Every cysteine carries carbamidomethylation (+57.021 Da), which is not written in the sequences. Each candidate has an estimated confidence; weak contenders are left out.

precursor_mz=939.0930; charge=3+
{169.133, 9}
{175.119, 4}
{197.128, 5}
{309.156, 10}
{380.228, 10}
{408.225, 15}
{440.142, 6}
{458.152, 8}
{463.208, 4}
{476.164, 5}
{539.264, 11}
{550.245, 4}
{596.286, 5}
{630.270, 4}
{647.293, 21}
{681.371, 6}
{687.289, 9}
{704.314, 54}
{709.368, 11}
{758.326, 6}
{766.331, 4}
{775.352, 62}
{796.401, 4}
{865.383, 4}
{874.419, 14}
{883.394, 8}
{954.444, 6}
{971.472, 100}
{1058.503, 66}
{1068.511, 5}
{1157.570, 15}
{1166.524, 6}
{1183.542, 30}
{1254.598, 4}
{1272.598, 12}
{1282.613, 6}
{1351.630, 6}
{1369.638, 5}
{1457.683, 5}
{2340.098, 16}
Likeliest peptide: SDDGTPPNVMGLSSGQDVSPVAGPSGACR [0.99]
PTMs: only the fixed ones
Chemical formula: C113H183N35O45S2
Monoisotopic mass: 2814.2549 Da
Mass error: +0.8 ppm
Intensity explained: 82%
Backbone bonds with an ion: 13 of 28
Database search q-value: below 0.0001
Observed mass: 2814.257 Da
Residues the ladder does not order: S1-T5, P6-S14, G15-Q16, G26-C28
Peak labels:
- 971.47: y10
- 1058.50: y11
- 775.35: y8
- 704.31: y7
- 647.29: y6
- 2340.10: y24
- 1157.57: y12
- 408.23: int PPNV
- 874.42: y9
- 1272.60: y13
- 539.26: int PPNVM
- 309.16: int PPN
- 169.13: int PV-CO
- 687.29: y7-NH3
- 458.15: b5-H2O
- 954.44: y10-NH3
- 1166.52: b12-H2O
- 758.33: y8-NH3
- 197.13: int PV
- 596.29: int PPNVMG
- 1457.68: y15
- 476.16: b5
- 550.25: y5
- 175.12: y1
- 463.21: y4
- 630.27: y6-NH3
- 1254.60: y13-H2O

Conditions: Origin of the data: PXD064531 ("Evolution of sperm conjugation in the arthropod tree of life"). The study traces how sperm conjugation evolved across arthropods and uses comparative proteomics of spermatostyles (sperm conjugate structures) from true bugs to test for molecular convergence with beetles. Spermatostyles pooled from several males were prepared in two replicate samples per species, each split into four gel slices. Recorded for this sample: organism: Cuerna striata; material: spermatostyles (pooled from several males); extract: SDS-PAGE gel slice, in-gel tryptic digest; fraction: gel slice 2. Digestion enzyme: trypsin. What were the spectra measured on? Orbitrap Fusion Lumos.